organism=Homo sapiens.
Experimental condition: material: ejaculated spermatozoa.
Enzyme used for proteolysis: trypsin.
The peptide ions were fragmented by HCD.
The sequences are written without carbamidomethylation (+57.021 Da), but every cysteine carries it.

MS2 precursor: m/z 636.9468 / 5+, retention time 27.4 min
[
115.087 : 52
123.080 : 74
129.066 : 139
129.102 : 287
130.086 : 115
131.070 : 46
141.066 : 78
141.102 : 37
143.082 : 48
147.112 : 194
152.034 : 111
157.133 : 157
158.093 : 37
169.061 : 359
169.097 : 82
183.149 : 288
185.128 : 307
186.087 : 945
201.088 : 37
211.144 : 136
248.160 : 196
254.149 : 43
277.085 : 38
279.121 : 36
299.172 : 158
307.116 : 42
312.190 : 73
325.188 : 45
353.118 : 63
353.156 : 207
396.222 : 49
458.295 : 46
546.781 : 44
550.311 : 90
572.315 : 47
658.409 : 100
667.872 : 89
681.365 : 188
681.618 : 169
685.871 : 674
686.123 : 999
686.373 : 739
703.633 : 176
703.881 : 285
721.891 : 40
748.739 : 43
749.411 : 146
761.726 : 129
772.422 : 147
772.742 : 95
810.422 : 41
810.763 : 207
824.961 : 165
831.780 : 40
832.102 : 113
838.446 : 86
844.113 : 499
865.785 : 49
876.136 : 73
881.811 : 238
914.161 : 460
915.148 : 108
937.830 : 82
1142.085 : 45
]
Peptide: GQLAAPLTNASSQRHPPCLSQRPLAAPLTK
Estimated probability: 90%
Formula: C137H230N44O41S
Error: -0.3 ppm
Intensity explained: 38%
Backbone bonds with an ion: 13 of 29
Protein match: IQ domain-containing protein N (IQCN, Q9H0B3)
Organism: Homo sapiens
Measured neutral mass: 3179.698 Da
Order not fixed by the main ion series: G1-Q2, S11-H15, P16-A26, P27-L28
Assignments:
129.10  y1-H2O
130.09  y1-NH3
147.11  y1
158.09  a2
169.06  b2-NH3
186.09  b2
248.16  y2
299.17  b3
312.19  PLT internal
458.30  y4
550.31  y15+++
748.74  y20+++
772.42  y21+++
810.42  y22+++
824.96  y15++
844.11  y23+++
881.81  y24+++
914.16  y25+++
937.83  y26+++